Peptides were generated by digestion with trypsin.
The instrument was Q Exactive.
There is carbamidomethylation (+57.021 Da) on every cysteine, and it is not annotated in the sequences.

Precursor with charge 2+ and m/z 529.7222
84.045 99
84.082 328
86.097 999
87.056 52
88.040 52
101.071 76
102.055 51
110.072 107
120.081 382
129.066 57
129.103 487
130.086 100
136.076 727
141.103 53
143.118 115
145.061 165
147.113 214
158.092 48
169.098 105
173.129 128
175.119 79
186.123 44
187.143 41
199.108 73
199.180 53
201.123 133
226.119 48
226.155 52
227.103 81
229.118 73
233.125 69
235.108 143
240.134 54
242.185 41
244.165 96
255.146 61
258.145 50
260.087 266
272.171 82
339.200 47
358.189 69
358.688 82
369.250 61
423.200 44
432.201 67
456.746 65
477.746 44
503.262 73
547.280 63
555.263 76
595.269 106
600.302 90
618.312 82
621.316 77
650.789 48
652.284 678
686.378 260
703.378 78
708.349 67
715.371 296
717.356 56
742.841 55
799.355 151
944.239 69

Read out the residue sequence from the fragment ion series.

Taking the precursor at m/z 529.7222 with its charge of 2+, we get a neutral mass of 1057.430 Da.

From the C-terminus, the y series, with water plus one proton (19.018) as its origin:
y1 175.119: +156.101 = R
y2 272.171: +97.052 = P
y3 432.201: +160.030 = C(+57.02)
y4 595.269: +163.068 = Y
y5 652.284: +57.015 = G
y6 799.355: +147.071 = F
Subtracting the last y ion from MH+: 259.08 = a gap that may be C(+57.02) + V, or M + Q (this step gives no order)

b ladder (N-terminus first), start = proton (1.007):
b2 145.061: +144.054 = a gap that may be G + S (this step gives no order)
b3 260.087: +115.026 = D

Partial sequence: (144.054 Da)DFGYCPR.

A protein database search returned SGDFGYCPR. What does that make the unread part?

The gap of 144.054 is SG, calculated 144.053.
Calculated mass 1057.429 Da; observed 1057.430 Da.

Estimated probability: 99%
Fragment annotation: 175.119 is y1, 272.171 is y2, 432.201 is y3, 595.269 is y4, 652.284 is y5, 799.355 is y6, 145.061 is b2, 260.087 is b3, 158.092 is y1-NH3, 255.146 is y2-NH3, 88.040 is imm. D, 120.081 is imm. F, 136.076 is imm. Y